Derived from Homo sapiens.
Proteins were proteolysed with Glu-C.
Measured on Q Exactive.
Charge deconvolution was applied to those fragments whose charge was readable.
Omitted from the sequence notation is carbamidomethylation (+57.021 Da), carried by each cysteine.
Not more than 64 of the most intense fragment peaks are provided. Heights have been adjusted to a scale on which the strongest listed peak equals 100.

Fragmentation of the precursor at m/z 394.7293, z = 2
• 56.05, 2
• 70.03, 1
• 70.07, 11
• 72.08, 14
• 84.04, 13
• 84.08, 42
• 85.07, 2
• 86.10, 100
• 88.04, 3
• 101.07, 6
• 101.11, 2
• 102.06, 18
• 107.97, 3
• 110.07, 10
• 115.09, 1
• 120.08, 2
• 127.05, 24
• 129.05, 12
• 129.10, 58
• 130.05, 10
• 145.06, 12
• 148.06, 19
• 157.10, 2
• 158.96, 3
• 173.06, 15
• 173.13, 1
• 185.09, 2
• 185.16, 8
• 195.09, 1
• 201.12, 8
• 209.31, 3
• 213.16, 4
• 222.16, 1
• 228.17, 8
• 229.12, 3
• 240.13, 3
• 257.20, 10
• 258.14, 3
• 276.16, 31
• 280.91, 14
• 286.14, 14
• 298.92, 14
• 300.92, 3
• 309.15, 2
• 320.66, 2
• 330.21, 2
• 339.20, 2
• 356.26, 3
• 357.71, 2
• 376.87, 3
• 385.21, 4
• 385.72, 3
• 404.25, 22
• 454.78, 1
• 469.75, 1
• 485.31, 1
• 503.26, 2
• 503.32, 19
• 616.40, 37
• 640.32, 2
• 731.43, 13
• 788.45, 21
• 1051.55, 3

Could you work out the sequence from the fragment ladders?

Precursor m/z 394.7293 at 2+ works out to 787.444 Da neutral mass.

Reading the y ions from the C-terminus, with water plus a proton (19.018) as the start:
y1 148.06: +129.04 = E
y2 276.16: +128.10 = K
y3 404.25: +128.09 = K
y4 503.32: +99.07 = V
y5 616.40: +113.08 = L/I
y6 731.43: +115.03 = D
Between the last y ion and the whole peptide (MH+): 57.02 = G

Reading from the N-terminal end, the b series starts at a proton (1.007):
b2 173.06: +172.05 = a mass that would fit D + G
b3 286.14: +113.08 = L/I
b4 385.21: +99.07 = V
Going from the last b ion to the whole peptide (MH+ minus water): 385.23 = an unread stretch

The peptide that matches is GDLVKKE, with a calculated mass of 787.444 Da. The steps do not tell L from I, so the letters chosen there are not shown by the ladders.

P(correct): 99%
Peak annotations: V immonium (72.08); E-H2O immonium (84.04); K-NH3 immonium (84.08); L/I immonium (86.10); D immonium (88.04); K immonium (101.11); E immonium (102.06); y1-H2O+ (130.05); a2+ (145.06); y1+ (148.06); b2+ (173.06); int. LV-CO (185.16); int. DL-CO (201.12); int. LV (213.16); int. VK (228.17); int. DL (229.12); int. KK (257.20); a3+ (258.14); y2+ (276.16); b3+ (286.14); int. VKK (356.26); y6-NH3++ (357.71); b4+ (385.21); parent-H2O++ (385.72); y3+ (404.25); y4-H2O+ (485.31); y4+ (503.32); y5+ (616.40); y6+ (731.43); parent+ (788.45)